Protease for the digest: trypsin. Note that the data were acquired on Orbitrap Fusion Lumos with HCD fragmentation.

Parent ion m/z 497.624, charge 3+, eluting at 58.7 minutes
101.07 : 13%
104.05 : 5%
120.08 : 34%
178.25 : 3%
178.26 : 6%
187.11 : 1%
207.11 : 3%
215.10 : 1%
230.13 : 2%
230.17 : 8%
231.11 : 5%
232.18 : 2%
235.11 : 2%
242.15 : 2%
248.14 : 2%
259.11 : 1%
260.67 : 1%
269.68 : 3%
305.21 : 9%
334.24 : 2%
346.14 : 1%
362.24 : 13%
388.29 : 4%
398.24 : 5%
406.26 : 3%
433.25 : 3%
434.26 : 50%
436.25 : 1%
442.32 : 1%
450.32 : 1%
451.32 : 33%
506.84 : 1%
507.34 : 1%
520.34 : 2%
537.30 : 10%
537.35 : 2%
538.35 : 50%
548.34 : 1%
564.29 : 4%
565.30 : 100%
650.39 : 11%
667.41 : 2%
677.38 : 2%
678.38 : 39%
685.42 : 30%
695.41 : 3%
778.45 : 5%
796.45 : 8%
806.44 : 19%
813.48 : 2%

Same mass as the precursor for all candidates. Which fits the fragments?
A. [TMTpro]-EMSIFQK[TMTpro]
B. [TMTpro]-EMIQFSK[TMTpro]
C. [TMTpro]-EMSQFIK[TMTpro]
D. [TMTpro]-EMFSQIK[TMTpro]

[TMTpro]-EMIQFSK[TMTpro], candidate B. Matched fragment ions of the b and y series: 3 for A, 9 for B, 3 for C and 3 for D.

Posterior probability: 0.99
Peak annotations: 565.30 = b(2); 434.26 = b(1); 538.35 = y(2); 678.38 = b(3); 120.08 = F immonium; 451.32 = y(1); 685.42 = y(3); 806.44 = b(4); 101.07 = Q immonium; 650.39 = a(3); 537.30 = a(2); 305.21 = whole tag; 796.45 = y(4)-17; 398.24 = y(4)-18^2; 778.45 = a(4); 104.05 = M immonium; 269.68 = y(2)^2; 406.26 = a(1); 207.11 = int(FS-28); 813.48 = y(4); 242.15 = int(IQ); 520.34 = y(2)-18; 235.11 = int(FS); 667.41 = y(3)-18; 260.67 = y(2)-18^2